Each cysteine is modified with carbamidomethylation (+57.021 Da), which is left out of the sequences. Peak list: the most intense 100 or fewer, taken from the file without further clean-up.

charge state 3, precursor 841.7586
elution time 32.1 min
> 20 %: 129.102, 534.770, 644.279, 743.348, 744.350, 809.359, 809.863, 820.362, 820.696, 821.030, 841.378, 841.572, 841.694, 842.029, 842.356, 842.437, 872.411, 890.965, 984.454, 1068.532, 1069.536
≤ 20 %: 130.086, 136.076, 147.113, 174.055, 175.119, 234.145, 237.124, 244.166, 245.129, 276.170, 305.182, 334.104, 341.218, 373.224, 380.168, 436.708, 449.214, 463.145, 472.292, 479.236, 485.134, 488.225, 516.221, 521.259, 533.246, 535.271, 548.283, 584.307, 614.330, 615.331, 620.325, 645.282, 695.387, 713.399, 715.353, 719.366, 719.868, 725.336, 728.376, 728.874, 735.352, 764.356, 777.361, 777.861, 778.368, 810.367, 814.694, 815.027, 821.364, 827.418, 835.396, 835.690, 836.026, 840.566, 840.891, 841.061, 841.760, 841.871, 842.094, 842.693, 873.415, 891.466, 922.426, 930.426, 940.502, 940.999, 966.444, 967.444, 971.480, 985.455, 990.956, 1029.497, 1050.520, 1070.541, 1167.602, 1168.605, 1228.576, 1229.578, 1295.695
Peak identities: [(147.113, "y1 +K"), (234.145, "y2 +S"), (305.182, "y3 +A"), (521.259, "y5 +TD"), (620.325, "y6 +V"), (735.352, "y7 +D"), (872.411, "y8 +H"), (436.708, "y8 2+"), (971.480, "y9 +V"), (1068.532, "y10 +P"), (534.770, "y10 2+"), (1167.602, "y11 +V"), (584.307, "y11 2+"), (1295.695, "y12 +K"), (890.965, "y17 2+"), (940.502, "y18 2+ +V"), (516.221, "b5"), (644.279, "b6 +Q"), (743.348, "b7 +V"), (449.214, "b9 2+ +PG"), (984.454, "b10 +S"), (1228.576, "b12 +PF"), (728.376, "b14 2+ +KV"), (129.102, "y1-H2O"), (130.086, "y1-NH3"), (1050.520, "y10-H2O"), (725.336, "b7-H2O"), (966.444, "b10-H2O"), (719.366, "b14-H2O 2+"), (237.124, "a2"), (488.225, "a5"), (715.353, "a7"), (841.760, "p 3+"), (245.129, "internal-PF"), (276.170, "internal-FK"), (373.224, "internal-PFK"), (380.168, "internal-GGHQ"), (472.292, "internal-PFKV"), (548.283, "internal-PVHDV"), (614.330, "internal-PGSPFK"), (136.076, "immonium Y"), (535.271, "y10 2+ 13C"), (615.331, "internal-PGSPFK 13C"), (645.282, "b6 13C"), (719.868, "b14-H2O 2+ 13C"), (728.874, "b14 2+ 13C"), (744.350, "b7 13C"), (842.094, "p 3+ 13C"), (873.415, "y8 13C"), (891.466, "y17 2+ 13C"), (940.999, "y18 2+ 13C"), (967.444, "b10-H2O 13C"), (985.455, "b10 13C"), (1069.536, "y10 13C"), (1070.541, "y10 13C2"), (1168.605, "y11 13C"), (1229.578, "b12 13C")]
Candidates, best first:
1. TYGGHQVPGSPFKVPVHDVTDASK (almost certain)
PTMs: none
Theoretical neutral mass: 2522.2554 Da
Mass error: -0.6 ppm
Share of listed intensity explained: 52%
Cleavages seen: 16 of 23
Source protein: Filamin-A (FLNA, P21333)
Residues: 1427-1450
Organism: Homo sapiens
Neutral mass: 2522.254 Da

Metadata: The sample was prepared from Homo sapiens. Conditions of this sample: clinical group: histologically normal; time: adult; material: natural killer cells; extract: basic reversed-phase peptide fractionation; method: basic reversed-phase fractionation, LTQ Orbitrap Elite; fraction: 03. The experiment used HCD for fragmentation.